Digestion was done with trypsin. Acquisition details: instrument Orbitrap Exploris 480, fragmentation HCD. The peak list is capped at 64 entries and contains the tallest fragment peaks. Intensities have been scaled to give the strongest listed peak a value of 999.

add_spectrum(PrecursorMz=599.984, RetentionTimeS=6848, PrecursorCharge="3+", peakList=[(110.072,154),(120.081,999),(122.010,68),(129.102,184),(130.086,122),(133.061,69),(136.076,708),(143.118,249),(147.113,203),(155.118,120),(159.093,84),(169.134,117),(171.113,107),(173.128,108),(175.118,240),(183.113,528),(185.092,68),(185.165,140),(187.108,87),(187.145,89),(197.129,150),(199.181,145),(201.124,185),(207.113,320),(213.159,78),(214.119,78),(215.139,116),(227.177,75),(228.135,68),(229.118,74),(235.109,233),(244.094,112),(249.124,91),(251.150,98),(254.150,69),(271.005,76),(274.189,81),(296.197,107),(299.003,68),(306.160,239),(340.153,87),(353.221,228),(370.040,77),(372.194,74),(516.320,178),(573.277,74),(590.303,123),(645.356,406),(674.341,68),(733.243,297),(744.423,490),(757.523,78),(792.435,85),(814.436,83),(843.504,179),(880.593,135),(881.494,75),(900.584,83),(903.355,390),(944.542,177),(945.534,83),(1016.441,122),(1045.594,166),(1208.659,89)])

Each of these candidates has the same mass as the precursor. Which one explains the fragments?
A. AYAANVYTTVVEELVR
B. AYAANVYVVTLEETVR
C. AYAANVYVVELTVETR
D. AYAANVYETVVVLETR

Answer: A
Matched b and y fragment ions: 11 for A, 6 for B, 5 for C and 5 for D.

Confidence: 0.99
Peak assignments: y(1) +R 175.118, y(2) +V 274.189, y(4) +EL 516.320, y(5) +E 645.356, y(6) +V 744.423, y(7) +V 843.504, y(8) +T 944.542, y(9) +T 1045.594, y(10) +Y 1208.659, b(2) +AY 235.109, b(6) 590.303, b(6)-NH3 573.277, a(2) 207.113, imm(Y) 136.076